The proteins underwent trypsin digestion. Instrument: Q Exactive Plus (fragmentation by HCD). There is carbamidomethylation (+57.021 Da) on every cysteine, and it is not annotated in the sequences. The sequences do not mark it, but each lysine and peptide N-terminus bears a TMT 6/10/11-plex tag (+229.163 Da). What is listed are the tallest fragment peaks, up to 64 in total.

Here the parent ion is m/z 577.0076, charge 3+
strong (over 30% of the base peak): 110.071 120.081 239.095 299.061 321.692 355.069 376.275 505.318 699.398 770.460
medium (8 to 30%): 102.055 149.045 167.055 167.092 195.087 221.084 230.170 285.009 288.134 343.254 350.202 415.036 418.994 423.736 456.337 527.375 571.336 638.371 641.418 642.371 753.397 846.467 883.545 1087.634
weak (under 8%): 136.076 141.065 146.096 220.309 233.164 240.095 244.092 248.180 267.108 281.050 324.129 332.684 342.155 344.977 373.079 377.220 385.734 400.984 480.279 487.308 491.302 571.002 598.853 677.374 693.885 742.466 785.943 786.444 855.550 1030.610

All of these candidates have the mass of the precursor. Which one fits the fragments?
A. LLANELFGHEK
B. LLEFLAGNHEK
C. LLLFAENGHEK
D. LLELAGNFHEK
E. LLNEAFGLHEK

A; LLANELFGHEK.

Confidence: 99%
What each peak is:
y1	376.28
y2	505.32
y3	642.37
y3++	321.69
y4	699.40
y4++	350.20
y5	846.47
y5++	423.74
y6++	480.28
y10++	693.89
b1	343.25
b2	456.34
b3	527.38
b4	641.42
b5	770.46
b6	883.55
b7	1030.61
b8	1087.63
b10++	677.37
y2-H2O	487.31
a5	742.47
a6	855.55
prec-H2O+++	571.00
prec-NH3+++	571.34
internal-GH-CO	167.09
internal-GH	195.09
internal-NE	244.09
internal-HE	267.11
internal-GHE	324.13
internal-FGH	342.16
immonium E	102.06
immonium H	110.07
immonium F	120.08
intact tag	230.17